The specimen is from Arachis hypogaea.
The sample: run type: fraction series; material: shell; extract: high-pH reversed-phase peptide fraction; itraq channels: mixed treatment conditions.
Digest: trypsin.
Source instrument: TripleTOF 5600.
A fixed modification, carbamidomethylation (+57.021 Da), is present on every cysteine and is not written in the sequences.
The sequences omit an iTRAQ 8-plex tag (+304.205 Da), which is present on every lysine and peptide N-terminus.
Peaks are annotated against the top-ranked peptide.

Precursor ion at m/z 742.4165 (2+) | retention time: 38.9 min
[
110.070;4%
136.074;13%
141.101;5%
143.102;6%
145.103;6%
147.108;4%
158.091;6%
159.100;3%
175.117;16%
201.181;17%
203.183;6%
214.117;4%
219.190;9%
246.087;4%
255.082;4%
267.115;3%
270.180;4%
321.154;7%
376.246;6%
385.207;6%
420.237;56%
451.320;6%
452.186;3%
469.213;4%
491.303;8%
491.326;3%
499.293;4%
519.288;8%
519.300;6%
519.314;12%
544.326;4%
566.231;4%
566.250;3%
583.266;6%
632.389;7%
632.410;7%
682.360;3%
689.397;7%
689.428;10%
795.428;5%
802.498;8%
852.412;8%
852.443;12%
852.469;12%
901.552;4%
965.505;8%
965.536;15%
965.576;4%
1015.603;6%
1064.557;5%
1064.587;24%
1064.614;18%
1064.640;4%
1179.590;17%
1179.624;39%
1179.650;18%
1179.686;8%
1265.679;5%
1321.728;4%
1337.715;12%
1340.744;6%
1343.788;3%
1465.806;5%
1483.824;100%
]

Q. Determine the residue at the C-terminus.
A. R = arginine.

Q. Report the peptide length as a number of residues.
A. Residue count: 10.

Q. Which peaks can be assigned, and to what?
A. 136.07 = immonium Y | 158.09 = y1-NH3 | 175.12 = y1 | 270.18 = internal VIG | 321.15 = y2-NH3 | 420.24 = b1 | 519.31 = b2 | 566.23 = y4-NH3 | 583.27 = y4 | 632.39 = b3 | 795.43 = y6 | 802.50 = b5 | 852.44 = y7 | 901.55 = b6 | 965.54 = y8 | 1015.60 = b7 | 1064.59 = y9 | 1483.82 = prec

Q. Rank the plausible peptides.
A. DVIGLVNMYR - 0.99

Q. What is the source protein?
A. Alpha-galactosidase (Ahy_B10g101837, A0A444X0K5), residues 260 to 269.

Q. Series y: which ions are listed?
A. y1, y4, y6, y7, y8 and y9.

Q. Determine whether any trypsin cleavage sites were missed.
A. Missed cleavages: none.